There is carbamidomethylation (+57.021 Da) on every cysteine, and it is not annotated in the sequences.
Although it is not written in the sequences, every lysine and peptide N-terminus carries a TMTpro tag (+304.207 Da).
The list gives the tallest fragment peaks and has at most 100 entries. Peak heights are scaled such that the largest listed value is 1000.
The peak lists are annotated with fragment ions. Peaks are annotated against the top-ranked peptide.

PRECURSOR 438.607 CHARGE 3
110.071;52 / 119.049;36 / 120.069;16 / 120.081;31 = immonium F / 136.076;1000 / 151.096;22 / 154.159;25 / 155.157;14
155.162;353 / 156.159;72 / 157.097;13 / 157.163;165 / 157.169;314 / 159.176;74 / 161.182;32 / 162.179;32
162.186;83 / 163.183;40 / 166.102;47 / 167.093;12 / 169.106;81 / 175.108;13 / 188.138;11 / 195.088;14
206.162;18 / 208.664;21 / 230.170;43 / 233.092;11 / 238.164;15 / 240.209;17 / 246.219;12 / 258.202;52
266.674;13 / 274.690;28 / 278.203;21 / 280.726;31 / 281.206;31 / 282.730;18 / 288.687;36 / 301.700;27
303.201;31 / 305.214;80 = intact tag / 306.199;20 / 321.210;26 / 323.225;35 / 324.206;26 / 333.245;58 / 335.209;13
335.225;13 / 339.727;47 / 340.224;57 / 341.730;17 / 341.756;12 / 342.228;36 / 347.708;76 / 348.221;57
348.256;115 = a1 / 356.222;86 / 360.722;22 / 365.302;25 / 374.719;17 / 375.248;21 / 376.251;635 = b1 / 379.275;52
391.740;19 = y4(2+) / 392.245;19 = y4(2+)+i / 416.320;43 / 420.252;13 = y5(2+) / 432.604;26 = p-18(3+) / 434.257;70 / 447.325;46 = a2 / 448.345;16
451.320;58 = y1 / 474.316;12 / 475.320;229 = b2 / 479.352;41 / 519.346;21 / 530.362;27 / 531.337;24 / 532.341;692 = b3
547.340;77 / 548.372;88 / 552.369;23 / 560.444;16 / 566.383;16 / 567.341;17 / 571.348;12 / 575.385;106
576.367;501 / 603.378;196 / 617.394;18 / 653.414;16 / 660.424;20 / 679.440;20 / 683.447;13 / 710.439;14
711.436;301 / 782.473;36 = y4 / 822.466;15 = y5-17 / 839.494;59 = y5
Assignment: AVGPSFK (medium, 70%)
Precursor neutral mass: 1312.799 Da

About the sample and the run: Source species: Mus musculus. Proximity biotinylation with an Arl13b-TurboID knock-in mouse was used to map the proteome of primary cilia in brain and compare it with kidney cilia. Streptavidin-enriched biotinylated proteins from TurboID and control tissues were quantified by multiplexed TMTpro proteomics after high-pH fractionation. Sample conditions: extract: streptavidin-enriched biotinylated proteins; fraction: fraction 6. The enzyme used for digestion was trypsin. Fragmentation was done with HCD.